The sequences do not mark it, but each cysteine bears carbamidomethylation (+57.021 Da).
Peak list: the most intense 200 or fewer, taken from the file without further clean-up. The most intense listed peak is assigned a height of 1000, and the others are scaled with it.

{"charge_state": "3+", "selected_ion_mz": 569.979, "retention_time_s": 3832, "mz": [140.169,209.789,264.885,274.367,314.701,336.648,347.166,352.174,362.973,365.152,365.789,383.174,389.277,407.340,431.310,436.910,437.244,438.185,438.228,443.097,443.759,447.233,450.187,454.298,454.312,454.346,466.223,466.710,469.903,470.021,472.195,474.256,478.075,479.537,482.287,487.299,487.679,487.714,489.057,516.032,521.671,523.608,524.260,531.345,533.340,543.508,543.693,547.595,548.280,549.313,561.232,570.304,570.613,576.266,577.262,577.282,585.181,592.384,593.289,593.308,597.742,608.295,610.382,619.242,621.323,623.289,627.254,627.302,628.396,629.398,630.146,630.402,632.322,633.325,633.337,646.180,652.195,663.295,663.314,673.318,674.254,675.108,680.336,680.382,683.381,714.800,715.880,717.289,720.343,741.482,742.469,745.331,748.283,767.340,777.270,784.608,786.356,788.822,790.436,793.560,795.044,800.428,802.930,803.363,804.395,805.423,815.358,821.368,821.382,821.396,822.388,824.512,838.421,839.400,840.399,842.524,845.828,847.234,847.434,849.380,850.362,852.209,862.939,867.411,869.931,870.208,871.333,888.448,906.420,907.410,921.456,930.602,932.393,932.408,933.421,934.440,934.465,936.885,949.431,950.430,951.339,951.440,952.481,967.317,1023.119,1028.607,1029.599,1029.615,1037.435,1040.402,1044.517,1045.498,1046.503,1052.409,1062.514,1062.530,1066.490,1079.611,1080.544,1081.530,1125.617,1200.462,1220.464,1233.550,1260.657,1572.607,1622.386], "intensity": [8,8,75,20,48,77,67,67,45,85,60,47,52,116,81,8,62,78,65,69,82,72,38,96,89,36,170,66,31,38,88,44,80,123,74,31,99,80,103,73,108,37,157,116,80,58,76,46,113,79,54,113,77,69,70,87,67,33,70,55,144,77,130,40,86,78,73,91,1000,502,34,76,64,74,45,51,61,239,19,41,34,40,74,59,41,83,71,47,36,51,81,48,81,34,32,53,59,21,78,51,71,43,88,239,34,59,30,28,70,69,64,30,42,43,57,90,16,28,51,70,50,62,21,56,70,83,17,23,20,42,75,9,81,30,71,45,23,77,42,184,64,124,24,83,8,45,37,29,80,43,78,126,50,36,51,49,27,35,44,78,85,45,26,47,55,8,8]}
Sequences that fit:
- QDVLHSWTIPTLGLK, 0.99
PTMs: none | Calculated monoisotopic mass: 1706.9356 Da | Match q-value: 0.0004 | Peptide ends: one end was not made by the enzyme
Ion assignments:
y6 2+	314.701
int. VLHS	437.244
b4-H2O	438.228
int. LHSW	524.260
y5	531.345
y10-H2O 2+	549.313
b5-NH3	576.266
y6-H2O	610.382
y6	628.396
y6 isotope	629.398
y6 2nd isotope	630.402
b6-NH3	663.295
b6	680.336
y7	741.482
y14 2+	790.436
y8-H2O	824.512
y8	842.524
b7-NH3	849.380
b8-H2O	949.431
b8-NH3	950.430
b8-NH3 isotope	951.440
y9	1028.607
y9 isotope	1029.615
b9-H2O	1062.530
b9	1080.544

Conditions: The sample: organism: Macaca fascicularis; material: sperm. Cleaved with trypsin. What were the spectra measured on? timsTOF Pro.